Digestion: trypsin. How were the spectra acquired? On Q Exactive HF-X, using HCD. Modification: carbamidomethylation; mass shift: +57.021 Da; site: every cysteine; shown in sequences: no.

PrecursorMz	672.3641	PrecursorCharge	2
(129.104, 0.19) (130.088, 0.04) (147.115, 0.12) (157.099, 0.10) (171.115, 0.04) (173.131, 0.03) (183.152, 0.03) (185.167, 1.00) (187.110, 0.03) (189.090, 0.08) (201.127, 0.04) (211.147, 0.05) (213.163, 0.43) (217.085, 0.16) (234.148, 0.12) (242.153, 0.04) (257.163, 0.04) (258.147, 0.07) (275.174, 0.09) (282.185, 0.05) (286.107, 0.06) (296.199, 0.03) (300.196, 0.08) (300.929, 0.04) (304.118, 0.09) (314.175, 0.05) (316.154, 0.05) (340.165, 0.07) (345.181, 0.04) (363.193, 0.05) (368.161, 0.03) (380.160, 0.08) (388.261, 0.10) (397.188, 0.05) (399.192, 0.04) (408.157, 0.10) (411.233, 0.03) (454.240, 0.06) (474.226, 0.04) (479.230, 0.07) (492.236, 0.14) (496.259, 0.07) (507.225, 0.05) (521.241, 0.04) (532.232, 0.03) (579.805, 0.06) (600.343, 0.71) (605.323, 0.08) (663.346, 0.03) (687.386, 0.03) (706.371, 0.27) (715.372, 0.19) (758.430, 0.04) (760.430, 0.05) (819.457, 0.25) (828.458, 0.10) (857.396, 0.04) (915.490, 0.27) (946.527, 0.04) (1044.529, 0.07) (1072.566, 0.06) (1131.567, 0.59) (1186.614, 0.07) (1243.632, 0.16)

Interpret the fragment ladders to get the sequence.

The precursor ion at m/z 672.3641 carries charge 2+, so its neutral mass is 1342.714 Da.

y ions read from the C-terminal end; the starting point is water plus a proton (19.018):
y1 147.115: +128.097 = K
y2 275.174: +128.059 = Q
y3 388.261: +113.087 = L/I
y5 600.343: +212.082 = possibly D + P (order not shown)
y6 715.372: +115.029 = D
y7 828.458: +113.086 = L/I
y8 915.490: +87.032 = S
y9 1044.529: +129.039 = E
y10 1131.567: +87.038 = S
Between the last y ion and the whole peptide (MH+): 212.15 = possibly L/I + V (order not shown)

b-ion ladder, read starting at the N-terminus, from a single proton (1.007):
b2 213.163: +212.156 = possibly L/I + V (order not shown)
b3 300.196: +87.033 = S

Combined: <gap 212.156>SESLD<gap 212.082>LQK. These steps give only the mass of each gap. L is written for L/I.

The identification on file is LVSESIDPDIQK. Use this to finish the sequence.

LV weighs 212.152, for the gap of 212.156.
PD weighs 212.080, for the gap of 212.082.
Its calculated mass is 1342.698 Da, and the precursor gives 1342.714.

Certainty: 99%
Peaks accounted for: y1-H2O (129.104) | y1-NH3 (130.088) | y1 (147.115) | internal SI-CO (173.131) | a2 (185.167) | internal VS (187.110) | internal SE-CO (189.090) | internal SI (201.127) | b2 (213.163) | internal SE (217.085) | internal IQ (242.153) | y2-H2O (257.163) | y2-NH3 (258.147) | y2 (275.174) | b3-H2O (282.185) | internal SES-H2O (286.107) | b3 (300.196) | internal SES (304.118) | internal VSE (316.154) | y3 (388.261) | b4-H2O (411.233) | y5 (600.343) | y6 (715.372) | y7 (828.458) | y8 (915.490) | y9 (1044.529) | y10 (1131.567)